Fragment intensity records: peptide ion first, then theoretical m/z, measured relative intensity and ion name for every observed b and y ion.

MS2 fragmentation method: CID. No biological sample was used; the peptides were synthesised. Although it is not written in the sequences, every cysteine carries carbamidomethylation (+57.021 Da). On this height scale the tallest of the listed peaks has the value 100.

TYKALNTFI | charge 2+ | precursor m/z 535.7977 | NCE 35
232.6288, 1 b4^2
265.1183, 16 b2
279.1703, 21 y2
289.1708, 2 b5^2
346.1923, 1 b6^2
380.2180, 11 y3
393.2133, 14 b3
396.7162, 8 b7^2
464.2504, 5 b4
470.2504, 100 b8^2
485.2738, 2 y8^2
494.2609, 33 y4
577.3344, 46 b5
607.3450, 4 y5
678.3821, 12 y6
691.3774, 20 b6
792.4250, 35 b7
806.4771, 38 y7
939.4935, 42 b8
969.5404, 1 y8

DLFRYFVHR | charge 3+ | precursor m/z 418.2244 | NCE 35
156.5926, 1 y2^2
175.1190, 3 y1
206.1268, 1 y3^2
229.1183, 7 b2
266.6476, 1 b4^2
279.6610, 1 y4^2
312.1779, 11 y2
348.1792, 1 b5^2
361.1927, 1 y5^2
376.1867, 1 b3
411.2463, 12 y3
421.7134, 1 b6^2
439.2432, 5 y6^2
471.2476, 2 b7^2
512.7774, 100 y7^2
532.2878, 1 b4
539.7771, 1 b8^2
558.3147, 2 y4
569.3195, 2 y8^2
695.3511, 3 b5
721.3780, 1 y5
842.4196, 3 b6
941.4880, 1 b7

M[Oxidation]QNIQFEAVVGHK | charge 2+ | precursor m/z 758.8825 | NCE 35
276.1013, 12 b2
284.1717, 4 y2
341.1932, 20 y3
370.2085, 1 y7^2
390.1442, 19 b3
440.2616, 26 y4
503.2282, 41 b4
539.3300, 16 y5
564.3140, 3 y10^2
610.3671, 29 y6
621.3355, 11 y11^2
631.2868, 10 b5
685.8297, 19 b12^2
739.4097, 31 y7
778.3552, 7 b6
886.4781, 71 y8
907.3978, 3 b7
978.4349, 8 b8
1014.5367, 100 y9
1077.5034, 19 b9
1127.6207, 36 y10
1176.5718, 18 b10
1233.5933, 5 b11
1241.6637, 39 y11
1369.7223, 5 y12
1370.6521, 4 b12

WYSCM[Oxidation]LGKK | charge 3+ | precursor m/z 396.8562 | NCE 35
138.1075, 1 y2^2
147.1128, 4 y1
166.6183, 1 y3^2
223.1603, 2 y4^2
275.2078, 2 y2
296.6780, 4 y5^2
332.2292, 15 y3
350.1499, 12 b2
376.6933, 11 y6^2
420.2093, 81 y7^2
437.1819, 1 b3
445.3133, 8 y4
501.7410, 100 y8^2
521.7279, 27 b8^2
592.3487, 1 y5
597.2126, 6 b4
744.2480, 2 b5
752.3793, 1 y6
839.4114, 1 y7
857.3320, 1 b6
914.3535, 1 b7

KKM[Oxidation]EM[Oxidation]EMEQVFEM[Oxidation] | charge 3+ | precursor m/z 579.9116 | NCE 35
166.0532, 4 y1
257.1972, 1 b2
267.1412, 1 b4^2
295.0958, 3 y2
404.2326, 1 b3
405.1802, 1 b6^2
442.1642, 6 y3
470.7005, 2 b7^2
535.2218, 2 b8^2
541.2327, 2 y4
599.2510, 4 b9^2
648.7853, 20 b10^2
669.2913, 2 y5
680.3106, 6 b5
722.3195, 56 b11^2
786.8408, 100 b12^2
798.3339, 1 y6
805.3163, 4 y12^2
809.3532, 1 b6
940.3937, 1 b7
1069.4363, 1 b8
1197.4949, 1 b9
1205.4523, 1 y9

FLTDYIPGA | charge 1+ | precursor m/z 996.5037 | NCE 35
357.2133, 1 y4
362.2074, 1 b3
477.2344, 5 b4
520.2766, 1 y5
635.3035, 1 y6
640.2977, 12 b5
736.3512, 2 y7
753.3818, 100 b6
849.4352, 1 y8
850.4345, 2 b7
907.4560, 3 b8